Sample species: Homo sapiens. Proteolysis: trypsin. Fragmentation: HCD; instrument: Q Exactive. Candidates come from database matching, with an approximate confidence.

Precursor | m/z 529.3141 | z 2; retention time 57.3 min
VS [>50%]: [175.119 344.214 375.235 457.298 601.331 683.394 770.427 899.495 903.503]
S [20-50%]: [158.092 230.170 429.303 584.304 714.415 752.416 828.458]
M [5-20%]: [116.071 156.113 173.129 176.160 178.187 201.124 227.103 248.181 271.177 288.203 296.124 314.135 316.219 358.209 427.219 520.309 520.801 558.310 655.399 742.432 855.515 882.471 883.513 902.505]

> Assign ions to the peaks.
ion	m/z
b2	457.298
y1	175.119
b1	344.214
b4	683.394
b5	770.427
y5	601.331
y3	375.235
cleaved tag	230.170
a2	429.303
y6	714.415
y1-NH3	158.092
y5-NH3	584.304
b5-H2O	752.416
precursor-NH3 2+	520.801
a5	742.432
a4	655.399
int PES	314.135
y2-NH3	271.177
int SL-CO	173.129
a1	316.219
precursor-H2O 2+	520.309
a6	855.515
int PE	227.103
y3-NH3	358.209
int PES-H2O	296.124
int SL	201.124
y2	288.203
b6	883.513
int LPES	427.219

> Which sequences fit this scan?
(tmt)-NLPESLR
Match confidence: 0.95
Lower-ranked matches: -

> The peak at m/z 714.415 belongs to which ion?
m/z 714.415 is y6: the last 6 residues (LPESLR), charge 1+.

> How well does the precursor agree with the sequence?
With a calculated m/z of 529.3138, the error comes to +0.6 ppm.

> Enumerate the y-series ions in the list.
y1, y2, y3, y5 and y6.